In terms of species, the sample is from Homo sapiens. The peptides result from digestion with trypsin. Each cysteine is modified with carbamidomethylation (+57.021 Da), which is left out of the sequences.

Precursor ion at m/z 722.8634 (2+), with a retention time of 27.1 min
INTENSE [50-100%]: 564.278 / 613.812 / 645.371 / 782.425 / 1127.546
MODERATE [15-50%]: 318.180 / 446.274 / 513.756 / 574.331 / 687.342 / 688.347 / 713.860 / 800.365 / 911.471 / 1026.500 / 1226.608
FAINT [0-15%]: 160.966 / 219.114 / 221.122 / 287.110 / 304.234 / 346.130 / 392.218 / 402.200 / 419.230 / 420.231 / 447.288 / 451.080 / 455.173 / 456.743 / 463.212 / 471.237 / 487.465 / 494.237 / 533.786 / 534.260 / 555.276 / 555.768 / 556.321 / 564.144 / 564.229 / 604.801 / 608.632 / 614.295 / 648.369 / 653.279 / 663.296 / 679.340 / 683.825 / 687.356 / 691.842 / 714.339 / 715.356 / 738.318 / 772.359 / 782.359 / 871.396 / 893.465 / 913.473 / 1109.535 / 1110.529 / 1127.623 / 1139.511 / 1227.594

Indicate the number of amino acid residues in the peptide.
13 residues.

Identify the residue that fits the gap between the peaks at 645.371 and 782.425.
A gap of 137.054 fits histidine (H), residue mass 137.059.

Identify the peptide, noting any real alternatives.
AFVTDEHAQGTLR, probability 0.99

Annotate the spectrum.
219.11 b2, 318.18 b3, 419.23 b4, 446.27 y4, 513.76 y9^2, 534.26 b5, 555.28 y10-18^2, 555.77 y10-17^2, 556.32 y5-18, 564.28 y10^2, 574.33 y5, 604.80 y11-18^2, 613.81 y11^2, 645.37 y6, 663.30 b6, 687.34 y12^2, 713.86 precursor-18^2, 782.36 b7-18, 782.43 y7, 800.37 b7, 871.40 b8, 893.47 y8-18, 911.47 y8, 1026.50 y9, 1109.54 y10-18, 1110.53 y10-17, 1127.55 y10, 1139.51 b11-18, 1226.61 y11

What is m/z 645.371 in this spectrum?
m/z 645.371 is labelled y6, which refers to the last 6 residues (AQGTLR), charge 1+.

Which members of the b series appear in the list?
b2, b3, b4, b5, b6, b7 and b8.

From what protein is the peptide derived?
Glucagon receptor (GCGR, P47871), residues 366 to 378.

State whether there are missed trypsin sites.
Missed cleavages: none.